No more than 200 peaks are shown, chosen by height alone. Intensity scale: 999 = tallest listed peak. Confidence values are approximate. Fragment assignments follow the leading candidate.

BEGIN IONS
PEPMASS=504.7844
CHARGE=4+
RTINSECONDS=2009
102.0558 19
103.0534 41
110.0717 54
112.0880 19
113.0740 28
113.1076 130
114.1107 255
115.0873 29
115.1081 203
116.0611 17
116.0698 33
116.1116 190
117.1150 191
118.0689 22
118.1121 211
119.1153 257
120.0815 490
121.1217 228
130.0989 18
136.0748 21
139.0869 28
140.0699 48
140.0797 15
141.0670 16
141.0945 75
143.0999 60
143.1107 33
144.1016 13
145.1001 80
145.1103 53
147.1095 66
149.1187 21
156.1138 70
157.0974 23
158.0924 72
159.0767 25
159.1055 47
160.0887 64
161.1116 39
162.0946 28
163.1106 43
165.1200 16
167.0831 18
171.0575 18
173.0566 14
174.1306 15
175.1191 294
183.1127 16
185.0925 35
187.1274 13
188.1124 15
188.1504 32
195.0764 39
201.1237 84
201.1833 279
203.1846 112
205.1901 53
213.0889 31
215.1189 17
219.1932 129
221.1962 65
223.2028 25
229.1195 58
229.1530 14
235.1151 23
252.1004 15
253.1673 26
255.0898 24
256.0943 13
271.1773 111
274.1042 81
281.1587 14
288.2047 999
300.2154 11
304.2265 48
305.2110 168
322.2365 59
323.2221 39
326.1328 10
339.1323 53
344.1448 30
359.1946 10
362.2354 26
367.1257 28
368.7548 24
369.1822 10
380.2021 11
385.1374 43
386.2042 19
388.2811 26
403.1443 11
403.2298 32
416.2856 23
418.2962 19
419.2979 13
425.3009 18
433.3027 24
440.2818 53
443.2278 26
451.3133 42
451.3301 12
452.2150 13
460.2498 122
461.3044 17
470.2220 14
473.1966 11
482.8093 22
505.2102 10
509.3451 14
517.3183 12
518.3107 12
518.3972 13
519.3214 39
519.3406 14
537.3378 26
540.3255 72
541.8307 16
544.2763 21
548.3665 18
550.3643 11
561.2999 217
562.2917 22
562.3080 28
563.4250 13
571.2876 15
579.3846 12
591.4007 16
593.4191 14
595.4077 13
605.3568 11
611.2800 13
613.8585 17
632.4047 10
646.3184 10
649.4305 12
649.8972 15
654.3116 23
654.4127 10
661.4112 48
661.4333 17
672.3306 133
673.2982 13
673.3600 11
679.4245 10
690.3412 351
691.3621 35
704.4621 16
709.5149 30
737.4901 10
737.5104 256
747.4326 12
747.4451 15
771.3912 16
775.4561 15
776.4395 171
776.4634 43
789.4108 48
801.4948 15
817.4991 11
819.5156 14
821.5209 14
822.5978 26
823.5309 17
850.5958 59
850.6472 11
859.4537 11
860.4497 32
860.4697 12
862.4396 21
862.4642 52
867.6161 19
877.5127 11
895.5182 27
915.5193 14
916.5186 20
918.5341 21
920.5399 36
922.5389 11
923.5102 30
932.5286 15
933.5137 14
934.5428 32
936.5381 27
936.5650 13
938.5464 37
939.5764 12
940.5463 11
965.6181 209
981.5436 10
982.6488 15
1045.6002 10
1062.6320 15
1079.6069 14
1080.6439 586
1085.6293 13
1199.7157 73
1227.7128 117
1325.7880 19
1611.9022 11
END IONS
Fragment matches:
| m/z | ion |
|---|---|
| 102.06 | imm(E) |
| 112.09 | imm(R-NH3) |
| 113.11 | reporter ion |
| 114.11 | reporter ion |
| 115.11 | reporter ion |
| 116.11 | reporter ion |
| 117.12 | reporter ion |
| 118.11 | reporter ion |
| 119.12 | reporter ion |
| 121.12 | reporter ion |
| 141.07 | int. TG-H2O |
| 158.09 | y1-NH3+ |
| 159.08 | int. TG |
| 173.06 | int. GD |
| 175.12 | y1+ |
| 201.12 | int. LD-CO |
| 229.12 | int. LD |
| 256.09 | int. TGD-H2O |
| 271.18 | y2-NH3+ |
| 274.10 | int. TGD |
| 288.20 | y2+ |
| 305.21 | tag ion |
| 344.14 | int. LDD |
| 386.20 | y3-NH3+ |
| 403.14 | int. ETGD |
| 403.23 | y3+ |
| 443.23 | y4-NH3+ |
| 460.25 | y4+ |
| 544.28 | y5-NH3+ |
| 561.30 | y5+ |
| 562.31 | y5+ isotope |
| 605.36 | b5-H2O++ |
| 672.33 | y6-H2O+ |
| 690.34 | y6+ |
| 709.51 | a1+ |
| 737.51 | b1+ |
| 771.39 | y7-H2O+ |
| 789.41 | y7+ |
| 822.60 | a2+ |
| 850.60 | b2+ |
| 965.62 | b3+ |
| 1062.63 | b4-H2O+ |
| 1080.64 | b4+ |
| 1199.72 | a5+ |
| 1227.71 | b5+ |
Peptide: (+304.21)-K(+304.21)LDDFVETGDIR
Chance of being right: 99%
Modified residues: an iTRAQ 8-plex tag on the N-terminus and an iTRAQ 8-plex tag on K1; Error: -3.2 ppm; Bond coverage: 11 of 11; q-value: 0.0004; Protein match: Lysosome membrane protein 2 (Scarb2, O35114); Location: 391-402; Taxon: Mus musculus; Observed mass: 2015.108 Da

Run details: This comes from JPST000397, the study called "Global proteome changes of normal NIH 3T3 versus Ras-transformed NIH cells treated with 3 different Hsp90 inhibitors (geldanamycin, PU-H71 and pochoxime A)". organism=Mus musculus. Recorded for this sample: material: cultured fibroblast cells; time: 24 h treatment; medium: DMEM with 10% fetal bovine serum; mixed in run: normal NIH-3T3 and Ras-transformed NIH-3T3 cells treated with vehicle (DMSO), geldanamycin, PU-H71 or pochoxime A. Proteolysis was carried out with trypsin. Instrument | TripleTOF 5600.